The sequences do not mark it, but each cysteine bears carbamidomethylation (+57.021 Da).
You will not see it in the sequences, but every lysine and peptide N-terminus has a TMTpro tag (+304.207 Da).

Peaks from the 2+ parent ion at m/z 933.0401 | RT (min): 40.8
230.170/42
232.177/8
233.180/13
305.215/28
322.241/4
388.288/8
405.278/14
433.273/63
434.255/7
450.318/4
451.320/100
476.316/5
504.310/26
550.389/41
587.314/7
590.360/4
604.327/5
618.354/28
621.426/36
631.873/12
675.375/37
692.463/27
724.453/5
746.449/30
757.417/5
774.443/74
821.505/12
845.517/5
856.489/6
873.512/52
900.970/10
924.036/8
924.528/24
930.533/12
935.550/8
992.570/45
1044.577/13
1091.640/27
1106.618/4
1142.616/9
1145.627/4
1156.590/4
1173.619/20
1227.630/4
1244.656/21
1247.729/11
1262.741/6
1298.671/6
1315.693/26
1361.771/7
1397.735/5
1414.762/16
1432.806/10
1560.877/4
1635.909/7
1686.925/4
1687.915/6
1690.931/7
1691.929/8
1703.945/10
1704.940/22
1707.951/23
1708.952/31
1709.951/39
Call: QANGVVGNEAAVK
Match probability: 99%
Also possible: none found
Modified residues: only the fixed ones; Formula: C68[13C]14H139N19[15N]4O25; Calculated monoisotopic mass: 1864.0664 Da; Error: -0.4 ppm; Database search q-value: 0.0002; Protein's organism: Homo sapiens; Order not shown by the fragments: none
Annotated peaks: 451.320 (y1); 550.389 (y2); 621.426 (y3); 692.463 (y4); 821.505 (y5); 935.550 (y6); 992.570 (y7); 1091.640 (y8); 1247.729 (y10); 1361.771 (y11); 1432.806 (y12); 433.273 (b1); 504.310 (b2); 618.354 (b3); 675.375 (b4); 774.443 (b5); 873.512 (b6); 930.533 (b7); 1044.577 (b8); 1173.619 (b9); 1244.656 (b10); 1315.693 (b11); 1414.762 (b12); 757.417 (b5-NH3); 856.489 (b6-NH3); 1156.590 (b9-NH3); 1227.630 (b10-NH3); 1298.671 (b11-NH3); 1397.735 (b12-NH3); 405.278 (a1); 476.316 (a2); 590.360 (a3); 746.449 (a5); 845.517 (a6); 1145.627 (a9); 924.036 (p-H2O++); 924.528 (p-NH3++); 305.215 (whole tag)

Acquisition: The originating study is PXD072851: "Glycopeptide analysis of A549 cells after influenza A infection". Sample conditions: organism: Homo sapiens; influenza A virus; strain: A549; material: cells; fraction: F14. Digestion of the proteins employed trypsin. Acquired with HCD fragmentation.